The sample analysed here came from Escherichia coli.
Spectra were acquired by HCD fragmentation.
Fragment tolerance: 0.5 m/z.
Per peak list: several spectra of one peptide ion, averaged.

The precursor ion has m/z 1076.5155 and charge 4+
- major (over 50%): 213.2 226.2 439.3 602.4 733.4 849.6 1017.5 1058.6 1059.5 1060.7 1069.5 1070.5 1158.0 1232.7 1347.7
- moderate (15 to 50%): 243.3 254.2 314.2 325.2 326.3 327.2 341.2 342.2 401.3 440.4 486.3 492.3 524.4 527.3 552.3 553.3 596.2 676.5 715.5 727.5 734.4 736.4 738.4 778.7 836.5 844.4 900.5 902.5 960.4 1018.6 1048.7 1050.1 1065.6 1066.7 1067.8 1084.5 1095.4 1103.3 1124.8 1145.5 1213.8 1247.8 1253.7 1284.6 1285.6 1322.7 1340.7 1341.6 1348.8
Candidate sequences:
#1 VILTGDHITDSTSSQDEYNQPQVNISL(+6)DSAGGNIMSNFTK [highly likely, 90%]
Mods: a heavy SILAC label on L27
Theoretical neutral mass: 4302.0330 Da
Matched intensity: 18%
From protein: Protein translocase subunit SecD (secD, P0AG90)
Residues: 319-358
Order not fixed by the main ion series: V1-I2, L3-H7, T9-D10, S11-T12, S14-Q15, D16-E17, Y18-Q20, P21-I34, S36-K40
Matched peaks:
b2	213.2
b8	849.6
y20^2	1050.1
b7	736.4
b17^2	900.5
y6	727.5
y5	596.2
b15^2	778.7
b12	1253.7
b10	1065.6
b13	1340.7
b20^2	1103.3